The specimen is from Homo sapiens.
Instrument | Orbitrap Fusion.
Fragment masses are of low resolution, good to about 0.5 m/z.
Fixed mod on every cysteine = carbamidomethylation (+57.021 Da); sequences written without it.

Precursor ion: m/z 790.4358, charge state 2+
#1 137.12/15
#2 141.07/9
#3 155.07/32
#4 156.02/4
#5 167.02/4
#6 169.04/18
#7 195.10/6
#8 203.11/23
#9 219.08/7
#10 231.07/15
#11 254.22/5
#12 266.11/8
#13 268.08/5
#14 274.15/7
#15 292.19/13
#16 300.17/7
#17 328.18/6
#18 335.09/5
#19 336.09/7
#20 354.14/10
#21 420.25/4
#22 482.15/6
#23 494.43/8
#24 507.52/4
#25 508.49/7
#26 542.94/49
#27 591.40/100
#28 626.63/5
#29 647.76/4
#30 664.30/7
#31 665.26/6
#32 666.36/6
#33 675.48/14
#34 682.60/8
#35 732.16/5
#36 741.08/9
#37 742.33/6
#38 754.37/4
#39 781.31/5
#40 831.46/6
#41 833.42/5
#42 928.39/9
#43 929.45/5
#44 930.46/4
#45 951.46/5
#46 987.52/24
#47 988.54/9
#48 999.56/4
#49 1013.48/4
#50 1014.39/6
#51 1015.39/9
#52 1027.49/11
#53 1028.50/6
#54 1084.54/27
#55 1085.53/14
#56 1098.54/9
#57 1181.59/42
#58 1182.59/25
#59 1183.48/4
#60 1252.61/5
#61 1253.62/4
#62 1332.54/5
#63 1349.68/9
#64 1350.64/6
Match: VMPAPPPK[+8.0142]ENAWVK[+8.0142], probability 99%
Modifications: a heavy SILAC label on K8 and a heavy SILAC label on K14
Bonds covered: 9 of 13
Species: Homo sapiens
Precursor neutral mass: 1578.857 Da
Order taken from the database: P7-K8, E9-W12
Fragment matches: 137.12 -> y1-18 | 155.07 -> y1 | 203.11 -> a2 | 231.07 -> b2 | 254.22 -> y2 | 300.17 -> a3 | 328.18 -> b3 | 542.94 -> y9^2 | 591.40 -> y10^2 | 675.48 -> y12^2 | 741.08 -> y13^2 | 754.37 -> y6 | 987.52 -> y8 | 988.54 -> y8+i | 1084.54 -> y9 | 1085.53 -> y9+i | 1181.59 -> y10 | 1182.59 -> y10+i | 1252.61 -> y11 | 1253.62 -> y11+i | 1349.68 -> y12 | 1350.64 -> y12+i